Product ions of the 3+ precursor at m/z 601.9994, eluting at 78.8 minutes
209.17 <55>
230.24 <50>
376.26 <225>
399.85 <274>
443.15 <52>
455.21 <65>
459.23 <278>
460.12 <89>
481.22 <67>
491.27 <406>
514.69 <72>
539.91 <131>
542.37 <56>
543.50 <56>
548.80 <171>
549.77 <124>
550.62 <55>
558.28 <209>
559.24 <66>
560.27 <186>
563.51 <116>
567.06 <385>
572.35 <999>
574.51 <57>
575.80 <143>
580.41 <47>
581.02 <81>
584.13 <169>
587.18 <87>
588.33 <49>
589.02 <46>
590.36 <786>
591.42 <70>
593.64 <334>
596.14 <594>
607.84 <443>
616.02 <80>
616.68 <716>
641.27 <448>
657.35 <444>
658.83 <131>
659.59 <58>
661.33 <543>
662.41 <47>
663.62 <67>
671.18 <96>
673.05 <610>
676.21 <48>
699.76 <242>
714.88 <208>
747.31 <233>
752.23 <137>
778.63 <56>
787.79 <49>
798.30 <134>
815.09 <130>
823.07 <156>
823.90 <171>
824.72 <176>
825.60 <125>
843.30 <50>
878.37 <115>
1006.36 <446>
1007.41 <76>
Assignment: (tmt)-EGFLAMQHAVDK(tmt) - very strong
Formula: C75[13C]8H132N18[15N]2O22S
Theoretical neutral mass: 1802.9755 Da
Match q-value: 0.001
Protein match: Phospholipid-transporting ATPase ABCA3 (Abca3, Q8R420)
Residues: 209-220
Peak identities:
209.17 <55> <unknown>
230.24 <50> <unknown>
376.26 <225> <y1>
399.85 <274> <y5 2+>
443.15 <52> <unknown>
455.21 <65> <unknown>
459.23 <278> <unknown>
460.12 <89> <unknown>
481.22 <67> <unknown>
491.27 <406> <y2>
514.69 <72> <unknown>
539.91 <131> <unknown>
542.37 <56> <unknown>
543.50 <56> <unknown>
548.80 <171> <unknown>
549.77 <124> <unknown>
550.62 <55> <unknown>
558.28 <209> <unknown>
559.24 <66> <unknown>
560.27 <186> <unknown>
563.51 <116> <unknown>
567.06 <385> <unknown>
572.35 <999> <b8 2+>
574.51 <57> <unknown>
575.80 <143> <unknown>
580.41 <47> <unknown>
581.02 <81> <unknown>
584.13 <169> <unknown>
587.18 <87> <unknown>
588.33 <49> <unknown>
589.02 <46> <unknown>
590.36 <786> <y3>
591.42 <70> <y3 iso1>
593.64 <334> <unknown>
596.14 <594> <precursor-H2O 3+>
607.84 <443> <b9 2+>
616.02 <80> <unknown>
616.68 <716> <unknown>
641.27 <448> <unknown>
657.35 <444> <b10 2+>
658.83 <131> <unknown>
659.59 <58> <unknown>
661.33 <543> <y4>
662.41 <47> <y4 iso1>
663.62 <67> <unknown>
671.18 <96> <unknown>
673.05 <610> <unknown>
676.21 <48> <b4>
699.76 <242> <unknown>
714.88 <208> <unknown>
747.31 <233> <b5>
752.23 <137> <unknown>
778.63 <56> <unknown>
787.79 <49> <unknown>
798.30 <134> <y5>
815.09 <130> <unknown>
823.07 <156> <unknown>
823.90 <171> <unknown>
824.72 <176> <unknown>
825.60 <125> <unknown>
843.30 <50> <unknown>
878.37 <115> <b6>
1006.36 <446> <b7>
1007.41 <76> <b7 iso1>

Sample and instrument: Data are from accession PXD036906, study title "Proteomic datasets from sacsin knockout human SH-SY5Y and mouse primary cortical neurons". The sample derives from Mus musculus. Digested with trypsin. Fragmentation mode: CID. The fragment scans are low resolution (about ±0.5 m/z).